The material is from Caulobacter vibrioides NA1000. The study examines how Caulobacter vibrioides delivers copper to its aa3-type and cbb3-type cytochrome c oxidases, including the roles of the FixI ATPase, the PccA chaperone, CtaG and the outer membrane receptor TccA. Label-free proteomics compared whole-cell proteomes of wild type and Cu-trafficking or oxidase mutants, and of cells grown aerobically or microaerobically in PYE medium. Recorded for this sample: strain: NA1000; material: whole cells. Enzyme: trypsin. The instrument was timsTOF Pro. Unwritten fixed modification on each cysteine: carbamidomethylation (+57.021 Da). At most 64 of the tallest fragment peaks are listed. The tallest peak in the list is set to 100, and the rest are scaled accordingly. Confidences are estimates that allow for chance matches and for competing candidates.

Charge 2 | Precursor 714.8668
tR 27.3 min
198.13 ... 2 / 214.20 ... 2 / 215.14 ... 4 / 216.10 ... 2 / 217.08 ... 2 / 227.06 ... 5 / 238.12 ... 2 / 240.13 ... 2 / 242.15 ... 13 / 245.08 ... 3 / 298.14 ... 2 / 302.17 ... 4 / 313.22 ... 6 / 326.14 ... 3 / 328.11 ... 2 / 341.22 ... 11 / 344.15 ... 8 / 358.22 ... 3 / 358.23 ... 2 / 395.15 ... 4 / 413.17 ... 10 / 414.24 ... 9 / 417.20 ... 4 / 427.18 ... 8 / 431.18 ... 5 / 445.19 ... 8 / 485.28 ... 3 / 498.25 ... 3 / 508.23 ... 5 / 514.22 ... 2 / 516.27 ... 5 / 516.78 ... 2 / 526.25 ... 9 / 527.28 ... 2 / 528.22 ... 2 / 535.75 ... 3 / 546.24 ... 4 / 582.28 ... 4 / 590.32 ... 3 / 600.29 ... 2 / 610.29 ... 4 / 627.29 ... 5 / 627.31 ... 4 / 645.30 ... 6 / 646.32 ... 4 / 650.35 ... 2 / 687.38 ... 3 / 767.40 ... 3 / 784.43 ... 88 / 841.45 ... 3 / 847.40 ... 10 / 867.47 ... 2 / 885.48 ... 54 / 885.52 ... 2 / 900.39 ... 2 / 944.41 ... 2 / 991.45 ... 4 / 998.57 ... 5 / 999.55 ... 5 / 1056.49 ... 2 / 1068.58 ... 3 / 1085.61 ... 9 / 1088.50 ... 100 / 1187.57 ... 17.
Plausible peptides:
#1 EDVSITPTTAPAAR - 0.99
Mods: none; Elemental formula: C60H101N17O23; Calculated mass: 1427.7256 Da; Matched intensity: 48%; Cleavages seen: 9 of 13; Protein match: DEAD-box RNA helicase-like protein (CCNA_01546, A0A0H3C896); Protein's organism: Caulobacter vibrioides; Measured neutral mass: 1427.719 Da
Annotation: 784.43 y8, 885.48 y9, 413.17 b4-H2O, 414.24 y4, 1085.61 y11, 526.25 b5-H2O, 344.15 b3, 645.30 b6, 627.29 b6-H2O, 431.18 b4, 998.57 y10, 227.06 b2-H2O, 302.17 int(SIT), 215.14 int(IT), 485.28 y5, 687.38 y7, 245.08 b2, 326.14 b3-H2O, 767.40 y8-NH3, 1068.58 y11-NH3, 240.13 int(APA), 867.47 y9-H2O, 650.35 y13^2+